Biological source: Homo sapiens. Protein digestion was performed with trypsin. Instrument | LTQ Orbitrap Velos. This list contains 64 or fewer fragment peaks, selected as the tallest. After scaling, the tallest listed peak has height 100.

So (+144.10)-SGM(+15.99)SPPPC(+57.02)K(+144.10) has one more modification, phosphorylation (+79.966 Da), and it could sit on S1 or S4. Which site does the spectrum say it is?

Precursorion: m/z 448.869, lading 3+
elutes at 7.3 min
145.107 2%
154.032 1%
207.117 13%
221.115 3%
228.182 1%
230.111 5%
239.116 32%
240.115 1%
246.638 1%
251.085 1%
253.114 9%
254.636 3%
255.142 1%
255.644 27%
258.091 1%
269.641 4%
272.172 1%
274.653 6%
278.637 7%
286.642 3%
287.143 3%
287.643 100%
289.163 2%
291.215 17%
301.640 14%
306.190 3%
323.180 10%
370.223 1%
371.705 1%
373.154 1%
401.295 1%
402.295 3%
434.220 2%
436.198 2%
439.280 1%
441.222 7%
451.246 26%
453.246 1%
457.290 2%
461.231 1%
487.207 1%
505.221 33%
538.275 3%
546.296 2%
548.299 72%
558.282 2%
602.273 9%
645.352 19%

Modification site S4, peptide (+144.10)-SGM(+15.99)S(+79.97)PPPC(+57.02)K(+144.10). The modification must be on S4, not on S1, to fit b2 at 289.163 and b3 at 436.198.

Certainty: almost certain, 99%
Marked peaks:
int(PC(+57.02)) 258.091
y3 2+ 274.653
b2 289.163
y1 291.215
y4 2+ 323.180
y5 2+ 371.705
y2-NH3 434.220
b3 436.198
y2 451.246
b4-H3PO4 505.221
y3 548.299
b5-H3PO4 602.273
y4 645.352